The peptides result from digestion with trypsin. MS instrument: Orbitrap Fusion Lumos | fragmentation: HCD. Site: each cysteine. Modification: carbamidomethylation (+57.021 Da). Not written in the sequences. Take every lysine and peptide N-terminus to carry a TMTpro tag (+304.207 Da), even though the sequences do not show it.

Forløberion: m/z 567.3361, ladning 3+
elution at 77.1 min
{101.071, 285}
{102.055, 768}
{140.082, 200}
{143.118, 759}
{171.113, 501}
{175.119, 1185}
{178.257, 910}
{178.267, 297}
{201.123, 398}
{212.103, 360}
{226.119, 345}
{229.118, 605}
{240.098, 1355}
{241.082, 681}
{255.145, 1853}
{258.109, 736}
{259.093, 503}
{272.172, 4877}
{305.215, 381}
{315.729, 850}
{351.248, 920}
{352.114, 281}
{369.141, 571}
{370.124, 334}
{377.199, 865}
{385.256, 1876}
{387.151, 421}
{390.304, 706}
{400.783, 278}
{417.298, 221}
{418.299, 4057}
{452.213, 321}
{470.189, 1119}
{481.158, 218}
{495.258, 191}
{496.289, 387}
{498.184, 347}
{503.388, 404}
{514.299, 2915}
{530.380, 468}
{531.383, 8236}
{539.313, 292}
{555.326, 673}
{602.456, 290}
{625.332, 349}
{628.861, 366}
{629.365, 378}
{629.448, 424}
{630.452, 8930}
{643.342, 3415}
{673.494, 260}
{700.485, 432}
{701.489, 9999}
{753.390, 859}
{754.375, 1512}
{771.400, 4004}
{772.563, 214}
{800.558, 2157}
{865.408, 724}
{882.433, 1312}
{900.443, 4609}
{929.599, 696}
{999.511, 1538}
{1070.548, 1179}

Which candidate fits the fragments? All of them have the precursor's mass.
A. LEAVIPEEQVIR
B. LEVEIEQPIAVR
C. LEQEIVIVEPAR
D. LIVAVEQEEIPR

Option D: LIVAVEQEEIPR.

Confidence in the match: 99%
Peak labels: imm. Q at 101.071 | imm. E at 102.055 | VA-CO internal at 143.118 | VA internal at 171.113 | y1 at 175.119 | VE-CO internal at 201.123 | VE internal at 229.118 | EQ-H2O internal at 240.098 | EE-H2O internal at 241.082 | y2-NH3 at 255.145 | EQ internal at 258.109 | EE internal at 259.093 | y2 at 272.172 | tag ion at 305.215 | EQE-H2O internal at 369.141 | y6-H2O++ at 377.199 | y3 at 385.256 | EQE internal at 387.151 | a1 at 390.304 | b1 at 418.299 | y4-H2O at 496.289 | a2 at 503.388 | y4 at 514.299 | b2 at 531.383 | a3 at 602.456 | y5-H2O at 625.332 | b3 at 630.452 | y5 at 643.342 | a4 at 673.494 | b4 at 701.489 | y6-H2O at 753.390 | y6-NH3 at 754.375 | y6 at 771.400 | a5 at 772.563 | b5 at 800.558 | y7-H2O at 882.433 | y7 at 900.443 | b6 at 929.599 | y8 at 999.511 | y9 at 1070.548